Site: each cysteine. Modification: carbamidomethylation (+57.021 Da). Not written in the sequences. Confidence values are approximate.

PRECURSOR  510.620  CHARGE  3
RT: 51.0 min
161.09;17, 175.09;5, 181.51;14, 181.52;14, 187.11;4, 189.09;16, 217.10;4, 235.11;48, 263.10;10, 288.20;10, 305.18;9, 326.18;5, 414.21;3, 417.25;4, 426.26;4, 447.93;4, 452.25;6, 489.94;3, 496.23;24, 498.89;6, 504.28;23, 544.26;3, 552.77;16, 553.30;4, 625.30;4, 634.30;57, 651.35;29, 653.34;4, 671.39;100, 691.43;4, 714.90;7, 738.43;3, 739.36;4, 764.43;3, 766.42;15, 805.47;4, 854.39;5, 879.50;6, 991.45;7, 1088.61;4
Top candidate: TSPRPGGLLFSELR, probability 99%
PTMs: none
Calculated mass: 1528.8362 Da
Explained intensity: 59%
Protein match: PAS domain-containing protein (CHLRE_17g698903v5, A0A2K3CNT5)
Order not fixed by the main ion series: P3-R4, P5-G7, L13-R14
Annotation: y2 = 288.20, y3 = 417.25, y4 = 504.28, y5 = 651.35, y5++ = 326.18, y6 = 764.43, y10 = 1088.61, y12++ = 671.39, y12+++ = 447.93, y13++ = 714.90, b2 = 189.09, b7 = 653.34, b8 = 766.42, b9 = 879.50, a2 = 161.09, a8 = 738.43, int. FS-H2O = 217.10, int. FS = 235.11

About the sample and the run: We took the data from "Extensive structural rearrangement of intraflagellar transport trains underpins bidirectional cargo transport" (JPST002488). Organism(s): Chlamydomonas reinhardtii. Sample details: strain: CC-4422 (dhc1b-3, mt+); genotype: dhc1b-3 temperature-sensitive dynein-2 heavy chain mutant; material: cilia; treatment: 34 °C for 10 hours, in situ DSSO cross-linking; medium: Tris-acetate-phosphate (TAP); extract: DSSO cross-linked peptides, size exclusion chromatography fraction; fraction: SEC B12. The proteins underwent trypsin digestion. For these measurements the instrument was Orbitrap Eclipse.